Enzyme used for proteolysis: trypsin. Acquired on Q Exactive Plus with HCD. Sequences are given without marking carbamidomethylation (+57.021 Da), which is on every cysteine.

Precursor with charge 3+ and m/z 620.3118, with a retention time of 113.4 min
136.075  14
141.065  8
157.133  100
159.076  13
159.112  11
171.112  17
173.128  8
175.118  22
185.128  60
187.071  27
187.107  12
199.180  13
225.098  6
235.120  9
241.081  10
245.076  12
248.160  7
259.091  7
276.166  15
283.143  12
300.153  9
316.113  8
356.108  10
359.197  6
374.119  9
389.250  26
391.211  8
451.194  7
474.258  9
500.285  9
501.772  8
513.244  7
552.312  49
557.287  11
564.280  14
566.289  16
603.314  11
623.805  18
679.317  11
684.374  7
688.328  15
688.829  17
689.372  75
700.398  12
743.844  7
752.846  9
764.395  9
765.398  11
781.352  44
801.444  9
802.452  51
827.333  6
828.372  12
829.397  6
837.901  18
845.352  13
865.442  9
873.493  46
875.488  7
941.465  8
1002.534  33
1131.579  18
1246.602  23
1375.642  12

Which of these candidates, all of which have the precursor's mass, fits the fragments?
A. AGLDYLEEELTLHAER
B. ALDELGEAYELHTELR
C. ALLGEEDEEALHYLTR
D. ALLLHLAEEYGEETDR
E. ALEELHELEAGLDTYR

Option C. The b and y ion matches total 1 for A, 6 for B, 19 for C, 4 for D and 3 for E.

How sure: 99%
Assignments: 136.075 = imm Y, 157.133 = a2, 159.076 = GE-CO internal, 171.112 = LG internal, 175.118 = y1, 185.128 = b2, 187.071 = GE internal, 241.081 = EE-H2O internal, 245.076 = ED internal, 259.091 = EE internal, 276.166 = y2, 300.153 = LGE internal, 316.113 = GEE internal, 356.108 = EED-H2O internal, 374.119 = EED internal, 389.250 = y3, 501.772 = y8^2, 552.312 = y4, 557.287 = y9-H2O^2, 566.289 = y9^2, 623.805 = y10^2, 679.317 = y11-H2O^2, 688.328 = y11^2, 688.829 = y11^2 M+1, 689.372 = y5, 743.844 = y12-H2O^2, 752.846 = y12^2, 781.352 = y13^2, 802.452 = y6, 837.901 = y14^2, 873.493 = y7, 1002.534 = y8, 1131.579 = y9, 1246.602 = y10, 1375.642 = y11